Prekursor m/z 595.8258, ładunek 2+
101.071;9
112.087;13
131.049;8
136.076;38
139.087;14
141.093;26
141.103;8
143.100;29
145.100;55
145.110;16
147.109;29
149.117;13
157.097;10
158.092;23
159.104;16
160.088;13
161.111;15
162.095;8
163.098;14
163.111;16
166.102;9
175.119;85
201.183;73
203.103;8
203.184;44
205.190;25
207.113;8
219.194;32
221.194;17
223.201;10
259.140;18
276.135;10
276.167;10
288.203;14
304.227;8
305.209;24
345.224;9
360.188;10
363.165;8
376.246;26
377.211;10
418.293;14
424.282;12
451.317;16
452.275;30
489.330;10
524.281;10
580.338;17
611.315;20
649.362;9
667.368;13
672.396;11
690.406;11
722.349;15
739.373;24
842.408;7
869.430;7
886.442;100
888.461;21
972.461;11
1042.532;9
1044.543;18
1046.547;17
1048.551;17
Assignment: (+304.21)-FQSFTTR 0.99
Modified residues: an iTRAQ 8-plex tag on the N-terminus
Monoisotopic mass: 1189.6398 Da
Mass error: -2.3 ppm
Explained intensity: 29%
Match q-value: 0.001
From protein: Photosystem II reaction center Psb28 protein (psb28, B0JI67)
Protein's organism: Microcystis aeruginosa
Order not fixed by the main ion series: none
Peak annotations:
  101.07 imm. Q
  112.09 imm. R-NH3
  158.09 y1-NH3
  175.12 y1
  259.14 y2-NH3
  276.17 y2
  305.21 tag ion
  360.19 y3-NH3
  363.17 internal-QSF
  377.21 y3
  424.28 a1
  452.28 b1
  524.28 y4
  580.34 b2
  611.32 y5
  649.36 b3-H2O
  667.37 b3
  722.35 y6-NH3
  739.37 y6

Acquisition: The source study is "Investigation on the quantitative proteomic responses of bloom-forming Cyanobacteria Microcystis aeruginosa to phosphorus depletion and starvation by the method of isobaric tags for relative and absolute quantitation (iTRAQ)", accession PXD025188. The material is from Microcystis aeruginosa. Enzyme: trypsin. Spectra were acquired by HCD fragmentation; the instrument was Q Exactive HF.